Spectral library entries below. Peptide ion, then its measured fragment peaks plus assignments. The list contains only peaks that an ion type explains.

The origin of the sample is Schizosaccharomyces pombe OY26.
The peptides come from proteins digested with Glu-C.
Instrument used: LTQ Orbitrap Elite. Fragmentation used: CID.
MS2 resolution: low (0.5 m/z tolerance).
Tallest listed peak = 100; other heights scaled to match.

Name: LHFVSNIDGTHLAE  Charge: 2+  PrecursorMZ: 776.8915
    251.09 (I=46) (b2)
    380.21 (I=9) (b3-H2O)
    398.23 (I=61) (b3)
    399.25 (I=16) (b3 M+1)
    469.27 (I=16) (y4)
    497.31 (I=19) (b4)
    611.59 (I=65) (b11++)
    627.29 (I=28) (y6)
    628.49 (I=13) (y6 M+1)
    668.11 (I=57) (b12++)
    698.38 (I=10) (b6)
    711.44 (I=8) (y13-H2O++)
    720.71 (I=44) (y13++)
    742.32 (I=28) (y7)
    743.39 (I=11) (y7 M+1)
    794.52 (I=8) (b7-NH3)
    811.51 (I=21) (b7)
    855.47 (I=10) (y8)
    909.55 (I=11) (b8-NH3)
    910.50 (I=7) (b8-NH3 M+1)
    926.58 (I=29) (b8)
    927.55 (I=16) (b8 M+1)
    969.51 (I=15) (y9)
    1056.55 (I=54) (y10)
    1057.51 (I=28) (y10 M+1)
    1084.61 (I=27) (b10)
    1085.57 (I=15) (b10 M+1)
    1155.60 (I=55) (y11)
    1156.63 (I=35) (y11 M+1)
    1284.82 (I=8) (y12-H2O)
    1302.69 (I=100) (y12)
    1303.69 (I=65) (y12 M+1)
Confidence: 99%